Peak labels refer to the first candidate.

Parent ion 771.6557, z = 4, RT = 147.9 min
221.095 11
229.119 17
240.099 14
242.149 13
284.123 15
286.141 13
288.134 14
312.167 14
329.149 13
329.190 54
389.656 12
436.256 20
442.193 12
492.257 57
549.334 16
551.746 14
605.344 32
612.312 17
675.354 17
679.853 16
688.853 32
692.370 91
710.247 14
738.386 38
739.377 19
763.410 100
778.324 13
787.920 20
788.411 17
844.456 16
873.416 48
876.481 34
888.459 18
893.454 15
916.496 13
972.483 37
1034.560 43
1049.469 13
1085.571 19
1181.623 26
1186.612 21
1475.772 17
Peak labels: 329.190 y3 +PGR | 492.257 y4 +Y | 605.344 y5 +L | 692.370 y6 +S | 763.410 y7 +A | 1034.560 y10 +GTL | 1181.623 y11 +F | 688.853 b14(2+) | 1475.772 b15 +V | 738.386 b15(2+) | 787.920 b16(2+) +V | 312.167 y3-17 | 679.853 b14-18(2+)
Proposed peptides:
- VGSGGIM(ox)LPNHSPLVVAEQFGTLASLYPGR | good
Molecular formula: C138H219N37O41S | Mass error: +0.9 ppm | Explained intensity: 51% | From protein: Luciferase-like monooxygenase (Rmet_5936, Q1LAN1) | Protein positions: 77-106 | Measured neutral mass: 3082.594 Da | Order not shown by the fragments: V1-L14, A17-Q19, G21-L23, P28-R30

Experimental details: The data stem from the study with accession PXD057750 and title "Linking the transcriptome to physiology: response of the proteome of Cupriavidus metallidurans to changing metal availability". The sample is from Cupriavidus metallidurans CH34. Experimental condition: medium: Tris-buffered mineral salt medium with sodium gluconate. Proteins were subjected to digestion with trypsin. The instrument in this experiment was Orbitrap Exploris 480; ions were fragmented by HCD.